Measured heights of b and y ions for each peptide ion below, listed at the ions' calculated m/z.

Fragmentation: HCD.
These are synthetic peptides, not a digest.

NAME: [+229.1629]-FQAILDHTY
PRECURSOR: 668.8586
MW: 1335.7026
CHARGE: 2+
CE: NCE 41
│ peak │ mz │ rel_int │ annotation │
│ 1 │ 576.334 │ 100 │ b3+ │
│ 2 │ 917.529 │ 88 │ b6+ │
│ 3 │ 689.418 │ 61 │ b4+ │
│ 4 │ 505.297 │ 52 │ b2+ │
│ 5 │ 377.239 │ 20 │ b1+ │
│ 6 │ 802.502 │ 19 │ b5+ │
│ 7 │ 182.081 │ 6 │ y1+ │
│ 8 │ 527.798 │ 5 │ b7++ │
│ 9 │ 283.129 │ 4 │ y2+ │
│ 10 │ 420.188 │ 3 │ y3+ │
│ 11 │ 578.322 │ 2 │ b8++ │
│ 12 │ 535.215 │ 1 │ y4+ │

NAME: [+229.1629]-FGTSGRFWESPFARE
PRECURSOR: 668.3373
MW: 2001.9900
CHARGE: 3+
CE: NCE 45
│ peak │ mz │ rel_int │ annotation │
│ 1 │ 706.352 │ 100 │ y6+ │
│ 2 │ 649.330 │ 66 │ b9++ │
│ 3 │ 619.320 │ 61 │ y5+ │
│ 4 │ 679.361 │ 57 │ b5+ │
│ 5 │ 377.239 │ 47 │ b1+ │
│ 6 │ 692.846 │ 44 │ b10++ │
│ 7 │ 535.308 │ 43 │ b3+ │
│ 8 │ 418.235 │ 42 │ b6++ │
│ 9 │ 434.260 │ 36 │ b2+ │
│ 10 │ 835.394 │ 32 │ y7+ │
│ 11 │ 622.340 │ 30 │ b4+ │
│ 12 │ 584.809 │ 27 │ b8++ │
│ 13 │ 375.199 │ 26 │ y3+ │
│ 14 │ 304.162 │ 25 │ y2+ │
│ 15 │ 1021.474 │ 24 │ y8+ │
│ 16 │ 148.060 │ 20 │ y1+ │
│ 17 │ 522.267 │ 19 │ y4+ │
│ 18 │ 1168.542 │ 15 │ y9+ │
│ 19 │ 310.164 │ 11 │ y5++ │
│ 20 │ 491.769 │ 11 │ b7++ │
│ 21 │ 814.907 │ 11 │ b12++ │
│ 22 │ 741.372 │ 8 │ b11++ │
│ 23 │ 691.336 │ 4 │ y11++ │
│ 24 │ 813.887 │ 4 │ y14++ │
│ 25 │ 662.825 │ 3 │ y10++ │
│ 26 │ 734.852 │ 2 │ y12++ │

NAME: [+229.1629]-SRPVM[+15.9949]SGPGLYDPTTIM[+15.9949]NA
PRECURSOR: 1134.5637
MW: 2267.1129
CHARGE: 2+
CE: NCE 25
│ peak │ mz │ rel_int │ annotation │
│ 1 │ 753.385 │ 100 │ b12++ │
│ 2 │ 763.365 │ 91 │ y7+ │
│ 3 │ 1505.762 │ 57 │ b12+ │
│ 4 │ 959.501 │ 36 │ b16++ │
│ 5 │ 351.133 │ 34 │ y3+ │
│ 6 │ 1033.018 │ 33 │ b17++ │
│ 7 │ 902.959 │ 19 │ b15++ │
│ 8 │ 1090.040 │ 19 │ b18++ │
│ 9 │ 1390.735 │ 10 │ b11+ │
│ 10 │ 464.217 │ 8 │ y4+ │
│ 11 │ 473.303 │ 8 │ b2+ │
│ 12 │ 878.392 │ 8 │ y8+ │
│ 13 │ 852.435 │ 6 │ b14++ │
│ 14 │ 960.513 │ 6 │ b7+ │
│ 15 │ 565.265 │ 5 │ y5+ │
│ 16 │ 1227.672 │ 5 │ b10+ │
│ 17 │ 669.424 │ 4 │ b4+ │
│ 18 │ 816.460 │ 4 │ b5+ │
│ 19 │ 695.871 │ 3 │ b11++ │
│ 20 │ 1041.456 │ 3 │ y9+ │
│ 21 │ 1308.614 │ 3 │ y12+ │
│ 22 │ 1703.862 │ 3 │ b14+ │
│ 23 │ 204.098 │ 2 │ y2+ │
│ 24 │ 317.202 │ 2 │ b1+ │
│ 25 │ 614.339 │ 2 │ b10++ │
│ 26 │ 1365.635 │ 2 │ y13+ │
│ 27 │ 1917.994 │ 2 │ b16+ │
│ 28 │ 801.911 │ 1 │ b13++ │

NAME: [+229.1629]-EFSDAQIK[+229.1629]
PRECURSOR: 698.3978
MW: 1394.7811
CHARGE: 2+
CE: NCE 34
│ peak │ mz │ rel_int │ annotation │
│ 1 │ 376.276 │ 100 │ y1+ │
│ 2 │ 708.340 │ 98 │ b4+ │
│ 3 │ 359.213 │ 89 │ b1+ │
│ 4 │ 688.456 │ 84 │ y4+ │
│ 5 │ 489.360 │ 36 │ y2+ │
│ 6 │ 907.436 │ 33 │ b6+ │
│ 7 │ 506.281 │ 27 │ b2+ │
│ 8 │ 1037.583 │ 20 │ y7+ │
│ 9 │ 779.377 │ 17 │ b5+ │
│ 10 │ 1020.520 │ 17 │ b7+ │
│ 11 │ 617.418 │ 16 │ y3+ │
│ 12 │ 890.514 │ 16 │ y6+ │
│ 13 │ 593.313 │ 13 │ b3+ │
│ 14 │ 803.482 │ 10 │ y5+ │

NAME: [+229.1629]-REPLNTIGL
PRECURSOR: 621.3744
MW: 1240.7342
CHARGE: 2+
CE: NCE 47
│ peak │ mz │ rel_int │ annotation │
│ 1 │ 420.250 │ 100 │ b5++ │
│ 2 │ 386.271 │ 49 │ b1+ │
│ 3 │ 839.494 │ 35 │ b5+ │
│ 4 │ 132.102 │ 27 │ y1+ │
│ 5 │ 363.229 │ 24 │ b4++ │
│ 6 │ 189.123 │ 19 │ y2+ │
│ 7 │ 515.314 │ 19 │ b2+ │
│ 8 │ 470.774 │ 15 │ b6++ │
│ 9 │ 725.451 │ 12 │ b4+ │
│ 10 │ 940.541 │ 5 │ b6+ │

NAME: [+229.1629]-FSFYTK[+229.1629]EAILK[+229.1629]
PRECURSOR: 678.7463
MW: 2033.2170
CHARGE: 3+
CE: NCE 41
│ peak │ mz │ rel_int │ annotation │
│ 1 │ 376.276 │ 100 │ y1+ │
│ 2 │ 489.360 │ 84 │ y2+ │
│ 3 │ 377.239 │ 61 │ b1+ │
│ 4 │ 716.897 │ 61 │ b8++ │
│ 5 │ 681.379 │ 60 │ b7++ │
│ 6 │ 464.271 │ 53 │ b2+ │
│ 7 │ 673.481 │ 48 │ y4+ │
│ 8 │ 611.339 │ 44 │ b3+ │
│ 9 │ 602.444 │ 37 │ y3+ │
│ 10 │ 774.402 │ 37 │ b4+ │
│ 11 │ 802.524 │ 35 │ y5+ │
│ 12 │ 829.982 │ 34 │ b10++ │
│ 13 │ 773.440 │ 31 │ b9++ │
│ 14 │ 829.500 │ 25 │ y10++ │
│ 15 │ 875.450 │ 21 │ b5+ │
│ 16 │ 616.858 │ 17 │ b6++ │
│ 17 │ 712.450 │ 16 │ y8++ │
│ 18 │ 630.918 │ 15 │ y7++ │
│ 19 │ 580.394 │ 12 │ y6++ │
│ 20 │ 785.984 │ 12 │ y9++ │
│ 21 │ 1361.751 │ 7 │ b7+ │
│ 22 │ 1432.788 │ 4 │ b8+ │
│ 23 │ 1423.892 │ 2 │ y8+ │
│ 24 │ 1545.872 │ 2 │ b9+ │
│ 25 │ 1658.956 │ 1 │ b10+ │

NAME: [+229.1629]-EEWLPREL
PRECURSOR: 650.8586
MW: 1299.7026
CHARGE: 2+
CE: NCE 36
│ peak │ mz │ rel_int │ annotation │
│ 1 │ 674.335 │ 100 │ b3+ │
│ 2 │ 787.419 │ 92 │ b4+ │
│ 3 │ 488.255 │ 50 │ b2+ │
│ 4 │ 813.462 │ 43 │ y6+ │
│ 5 │ 942.504 │ 33 │ y7+ │
│ 6 │ 514.298 │ 32 │ y4+ │
│ 7 │ 520.790 │ 28 │ b6++ │
│ 8 │ 359.213 │ 21 │ b1+ │
│ 9 │ 585.311 │ 13 │ b7++ │
│ 10 │ 627.382 │ 9 │ y5+ │
│ 11 │ 884.472 │ 5 │ b5+ │

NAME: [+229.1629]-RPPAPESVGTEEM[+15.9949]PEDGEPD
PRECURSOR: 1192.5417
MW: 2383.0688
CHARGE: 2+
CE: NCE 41
│ peak │ mz │ rel_int │ annotation │
│ 1 │ 231.098 │ 100 │ y2+ │
│ 2 │ 740.386 │ 53 │ b12++ │
│ 3 │ 386.271 │ 45 │ b1+ │
│ 4 │ 675.864 │ 43 │ b11++ │
│ 5 │ 1479.764 │ 24 │ b12+ │
│ 6 │ 611.343 │ 14 │ b10++ │
│ 7 │ 877.509 │ 14 │ b6+ │
│ 8 │ 651.414 │ 13 │ b4+ │
│ 9 │ 1350.721 │ 13 │ b11+ │
│ 10 │ 964.541 │ 6 │ b7+ │
│ 11 │ 134.045 │ 5 │ y1+ │
│ 12 │ 1063.610 │ 4 │ b8+ │
│ 13 │ 758.284 │ 3 │ y7+ │
│ 14 │ 813.903 │ 3 │ b13++ │
│ 15 │ 1120.631 │ 3 │ b9+ │
│ 16 │ 1221.679 │ 3 │ b10+ │
│ 17 │ 360.140 │ 2 │ y3+ │
│ 18 │ 417.162 │ 1 │ y4+ │
│ 19 │ 984.465 │ 1 │ b16++ │

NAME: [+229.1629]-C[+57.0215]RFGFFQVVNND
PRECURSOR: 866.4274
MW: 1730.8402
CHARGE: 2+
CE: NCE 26
│ peak │ mz │ rel_int │ annotation │
│ 1 │ 685.866 │ 100 │ b9++ │
│ 2 │ 799.909 │ 78 │ b11++ │
│ 3 │ 742.887 │ 74 │ b10++ │
│ 4 │ 636.331 │ 67 │ b8++ │
│ 5 │ 1370.724 │ 49 │ b9+ │
│ 6 │ 586.797 │ 44 │ b7++ │
│ 7 │ 1271.656 │ 35 │ b8+ │
│ 8 │ 362.131 │ 20 │ y3+ │
│ 9 │ 1044.529 │ 20 │ b6+ │
│ 10 │ 248.088 │ 17 │ y2+ │
│ 11 │ 1172.587 │ 17 │ b7+ │

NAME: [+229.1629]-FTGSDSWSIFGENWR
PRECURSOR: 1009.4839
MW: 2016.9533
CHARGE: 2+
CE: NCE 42
│ peak │ mz │ rel_int │ annotation │
│ 1 │ 175.119 │ 100 │ y1+ │
│ 2 │ 377.239 │ 98 │ b1+ │
│ 3 │ 737.367 │ 94 │ b5+ │
│ 4 │ 475.241 │ 55 │ y3+ │
│ 5 │ 824.399 │ 45 │ b6+ │
│ 6 │ 1281.601 │ 39 │ y10+ │
│ 7 │ 361.198 │ 33 │ y2+ │
│ 8 │ 478.286 │ 28 │ b2+ │
│ 9 │ 1097.510 │ 27 │ b8+ │
│ 10 │ 808.374 │ 22 │ y6+ │
│ 11 │ 661.305 │ 21 │ y5+ │
│ 12 │ 535.308 │ 16 │ b3+ │
│ 13 │ 622.340 │ 16 │ b4+ │
│ 14 │ 1010.478 │ 15 │ b7+ │
│ 15 │ 1008.490 │ 12 │ y8+ │
│ 16 │ 921.458 │ 9 │ y7+ │
│ 17 │ 604.284 │ 7 │ y4+ │
│ 18 │ 1194.569 │ 6 │ y9+ │
│ 19 │ 1540.682 │ 4 │ y13+ │

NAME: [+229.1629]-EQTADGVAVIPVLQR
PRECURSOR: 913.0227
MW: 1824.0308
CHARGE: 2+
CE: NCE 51
│ peak │ mz │ rel_int │ annotation │
│ 1 │ 359.213 │ 100 │ b1+ │
│ 2 │ 831.405 │ 77 │ b6+ │
│ 3 │ 175.119 │ 73 │ y1+ │
│ 4 │ 487.271 │ 54 │ b2+ │
│ 5 │ 774.383 │ 53 │ b5+ │
│ 6 │ 588.319 │ 33 │ b3+ │
│ 7 │ 930.473 │ 23 │ b7+ │
│ 8 │ 612.383 │ 14 │ y5+ │
│ 9 │ 659.356 │ 14 │ b4+ │
│ 10 │ 303.178 │ 13 │ y2+ │
│ 11 │ 1001.510 │ 13 │ b8+ │
│ 12 │ 416.262 │ 6 │ y3+ │
│ 13 │ 1051.662 │ 3 │ y10+ │
│ 14 │ 515.330 │ 2 │ y4+ │
│ 15 │ 725.467 │ 2 │ y6+ │
│ 16 │ 895.572 │ 1 │ y8+ │
│ 17 │ 1100.578 │ 1 │ b9+ │

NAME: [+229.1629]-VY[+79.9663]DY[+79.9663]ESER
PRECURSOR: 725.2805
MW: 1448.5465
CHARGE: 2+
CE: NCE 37
│ peak │ mz │ rel_int │ annotation │
│ 1 │ 175.119 │ 100 │ y1+ │
│ 2 │ 687.295 │ 92 │ b3+ │
│ 3 │ 329.239 │ 49 │ b1+ │
│ 4 │ 391.194 │ 48 │ y3+ │
│ 5 │ 763.266 │ 48 │ y5+ │
│ 6 │ 304.162 │ 25 │ y2+ │
│ 7 │ 1059.367 │ 23 │ b5+ │
│ 8 │ 930.325 │ 21 │ b4+ │
│ 9 │ 1275.442 │ 20 │ b7+ │
│ 10 │ 572.268 │ 15 │ b2+ │
│ 11 │ 1121.322 │ 15 │ y7+ │
│ 12 │ 878.293 │ 9 │ y6+ │
│ 13 │ 520.236 │ 8 │ y4+ │
│ 14 │ 1146.400 │ 4 │ b6+ │